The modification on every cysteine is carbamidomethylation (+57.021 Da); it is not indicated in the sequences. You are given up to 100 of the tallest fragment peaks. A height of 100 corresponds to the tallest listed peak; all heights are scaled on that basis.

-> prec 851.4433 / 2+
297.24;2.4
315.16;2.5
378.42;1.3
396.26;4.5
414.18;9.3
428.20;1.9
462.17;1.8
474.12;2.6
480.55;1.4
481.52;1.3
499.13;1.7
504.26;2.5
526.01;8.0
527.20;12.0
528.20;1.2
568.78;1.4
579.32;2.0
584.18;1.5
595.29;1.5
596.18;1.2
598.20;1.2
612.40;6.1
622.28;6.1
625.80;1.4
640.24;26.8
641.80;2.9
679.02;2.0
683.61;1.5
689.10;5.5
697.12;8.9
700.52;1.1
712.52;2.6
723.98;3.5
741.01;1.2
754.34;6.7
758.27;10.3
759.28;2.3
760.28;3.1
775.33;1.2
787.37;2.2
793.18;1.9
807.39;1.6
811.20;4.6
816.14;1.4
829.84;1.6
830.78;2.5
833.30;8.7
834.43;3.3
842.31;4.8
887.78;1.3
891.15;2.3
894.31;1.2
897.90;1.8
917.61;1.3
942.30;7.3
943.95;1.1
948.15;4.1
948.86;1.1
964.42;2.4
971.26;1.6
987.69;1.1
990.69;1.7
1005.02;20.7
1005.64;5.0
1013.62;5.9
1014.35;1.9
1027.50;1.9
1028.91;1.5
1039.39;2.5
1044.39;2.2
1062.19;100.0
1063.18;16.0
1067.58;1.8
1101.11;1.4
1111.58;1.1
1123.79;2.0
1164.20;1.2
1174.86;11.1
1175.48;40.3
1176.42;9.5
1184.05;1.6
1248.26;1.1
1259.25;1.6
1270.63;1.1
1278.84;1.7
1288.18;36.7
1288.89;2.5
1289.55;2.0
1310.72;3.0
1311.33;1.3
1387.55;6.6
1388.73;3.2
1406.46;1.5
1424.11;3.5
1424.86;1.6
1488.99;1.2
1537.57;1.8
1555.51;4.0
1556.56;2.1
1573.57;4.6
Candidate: ADKVLIGGGMAYTFMK, 0.99
Formula: C77H124N18O21S2
Theoretical neutral mass: 1700.8630 Da
Precursor error: +5.3 ppm
Intensity explained: 69%
Cleavages seen: 12 of 15
Source protein: Phosphoglycerate kinase (pgk, A0A2T5IN96)
Location: 217-232
Protein's organism: Trichococcus patagoniensis
Fragment matches: y4 (526.01), y5 +Y (689.10), y6 +A (760.28), y7 +M (891.15), y8 +G (948.15), y9 +G (1005.02), y10 +G (1062.19), y11 +I (1175.48), y12 +L (1288.18), y13 +V (1387.55), y14++ +K (758.27), b3 +ADK (315.16), b4 +V (414.18), b5 +L (527.20), b6 +I (640.24), b7 +G (697.12), b8 +G (754.34), b9 +G (811.20), b10 +M (942.30), b15 (1555.51), y10-H2O (1044.39), b6-H2O (622.28), a6 (612.40), precursor-H2O++ (842.31), b5 M+1 (528.20), y10 M+1 (1063.18), y13 M+1 (1388.73), b15 M+1 (1556.56)

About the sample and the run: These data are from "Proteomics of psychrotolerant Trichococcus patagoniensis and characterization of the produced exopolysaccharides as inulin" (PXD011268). Species: Trichococcus patagoniensis. The study examines cold adaptation in the psychrotolerant bacterium Trichococcus patagoniensis, which grows best at 30 °C but can grow below 0 °C and produces exopolysaccharide in the cold. Proteomes of cells grown at 0 °C and 30 °C were compared in quadruplicate cultures. Each sample was split into 4 gel slices, and the exopolysaccharide was characterised. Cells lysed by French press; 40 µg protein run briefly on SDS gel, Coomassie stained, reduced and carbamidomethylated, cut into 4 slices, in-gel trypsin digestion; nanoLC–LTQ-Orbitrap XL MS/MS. Sample conditions: strain: DSM 18806T; material: cells; treatment: growth at 0 °C; extract: French press lysate, in-gel tryptic digest; fraction: gel slice c. Protease: trypsin. The fragmentation method was CID. Expect fragment mass errors of up to 0.5 m/z.